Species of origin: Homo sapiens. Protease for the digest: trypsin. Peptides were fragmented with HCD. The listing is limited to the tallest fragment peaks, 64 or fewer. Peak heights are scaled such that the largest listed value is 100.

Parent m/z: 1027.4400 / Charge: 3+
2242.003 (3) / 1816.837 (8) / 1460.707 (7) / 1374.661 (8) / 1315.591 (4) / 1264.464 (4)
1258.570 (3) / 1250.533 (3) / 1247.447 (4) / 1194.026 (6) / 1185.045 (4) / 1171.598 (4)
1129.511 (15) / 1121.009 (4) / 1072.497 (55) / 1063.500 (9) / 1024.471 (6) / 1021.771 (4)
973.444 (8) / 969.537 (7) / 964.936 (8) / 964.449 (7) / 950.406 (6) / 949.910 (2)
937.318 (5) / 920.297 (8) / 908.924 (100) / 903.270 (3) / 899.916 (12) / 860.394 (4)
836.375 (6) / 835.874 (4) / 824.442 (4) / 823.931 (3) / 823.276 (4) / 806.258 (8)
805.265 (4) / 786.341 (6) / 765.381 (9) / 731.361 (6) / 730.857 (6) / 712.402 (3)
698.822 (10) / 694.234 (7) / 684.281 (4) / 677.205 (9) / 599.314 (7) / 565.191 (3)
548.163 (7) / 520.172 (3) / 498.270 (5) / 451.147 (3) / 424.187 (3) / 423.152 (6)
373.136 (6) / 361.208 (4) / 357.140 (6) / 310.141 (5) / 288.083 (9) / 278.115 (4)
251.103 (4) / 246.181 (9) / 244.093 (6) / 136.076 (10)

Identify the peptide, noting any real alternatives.
GDDYNEENPTEPGSDGTMSDKEITHDVK (confidence 99%)

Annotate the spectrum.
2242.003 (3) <?> / 1816.837 (8) <y17> / 1460.707 (7) <y13> / 1374.661 (8) <?> / 1315.591 (4) <y24 2+> / 1264.464 (4) <b11>
1258.570 (3) <y23 2+> / 1250.533 (3) <?> / 1247.447 (4) <b11-NH3> / 1194.026 (6) <?> / 1185.045 (4) <y22-H2O 2+> / 1171.598 (4) <y10>
1129.511 (15) <y21 2+> / 1121.009 (4) <y21-NH3 2+> / 1072.497 (55) <y20 2+> / 1063.500 (9) <y20-H2O 2+> / 1024.471 (6) <?> / 1021.771 (4) <precursor-NH3 3+>
973.444 (8) <y18 2+> / 969.537 (7) <y8> / 964.936 (8) <y18-NH3 2+> / 964.449 (7) <y18-H2O 2+> / 950.406 (6) <?> / 949.910 (2) <?>
937.318 (5) <b8> / 920.297 (8) <b8-NH3> / 908.924 (100) <y17 2+> / 903.270 (3) <?> / 899.916 (12) <y17-H2O 2+> / 860.394 (4) <y16 2+>
836.375 (6) <?> / 835.874 (4) <?> / 824.442 (4) <?> / 823.931 (3) <?> / 823.276 (4) <b7> / 806.258 (8) <?>
805.265 (4) <b7-H2O> / 786.341 (6) <?> / 765.381 (9) <?> / 731.361 (6) <y13 2+ iso1> / 730.857 (6) <y13 2+> / 712.402 (3) <y6>
698.822 (10) <?> / 694.234 (7) <b6> / 684.281 (4) <?> / 677.205 (9) <b6-NH3> / 599.314 (7) <y5> / 565.191 (3) <b5>
548.163 (7) <b5-NH3> / 520.172 (3) <?> / 498.270 (5) <y4> / 451.147 (3) <b4> / 424.187 (3) <?> / 423.152 (6) <a4>
373.136 (6) <internal NEE> / 361.208 (4) <y3> / 357.140 (6) <internal PGSD> / 310.141 (5) <?> / 288.083 (9) <b3> / 278.115 (4) <internal YN>
251.103 (4) <?> / 246.181 (9) <y2> / 244.093 (6) <internal NE> / 136.076 (10) <immonium Y>